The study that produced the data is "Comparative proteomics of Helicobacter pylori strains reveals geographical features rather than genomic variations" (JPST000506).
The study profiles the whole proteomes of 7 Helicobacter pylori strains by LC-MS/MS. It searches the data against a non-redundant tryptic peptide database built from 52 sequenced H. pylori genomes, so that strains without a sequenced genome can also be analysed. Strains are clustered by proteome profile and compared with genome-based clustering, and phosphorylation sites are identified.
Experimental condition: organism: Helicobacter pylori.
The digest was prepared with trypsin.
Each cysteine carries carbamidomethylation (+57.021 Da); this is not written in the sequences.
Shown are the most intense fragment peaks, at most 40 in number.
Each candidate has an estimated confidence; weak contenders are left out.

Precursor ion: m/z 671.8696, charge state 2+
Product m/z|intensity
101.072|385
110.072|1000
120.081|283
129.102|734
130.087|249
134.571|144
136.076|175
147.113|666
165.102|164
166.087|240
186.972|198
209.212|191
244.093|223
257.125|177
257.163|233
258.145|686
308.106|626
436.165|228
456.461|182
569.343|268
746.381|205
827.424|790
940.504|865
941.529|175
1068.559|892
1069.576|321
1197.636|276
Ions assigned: 147.11 (y1), 569.34 (b5), 827.42 (b7), 940.50 (b8), 1068.56 (b9), 129.10 (y1-H2O), 130.09 (y1-NH3), 258.15 (y2-NH3), 257.13 (int QQ), 101.07 (imm. Q)
Suggested sequence: ALRIDEELQQK (confidence 99%)
Modifications: none
Chemical formula: C57H99N17O20
Share of listed intensity explained: 54%
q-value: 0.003
Neutral mass: 1341.725 Da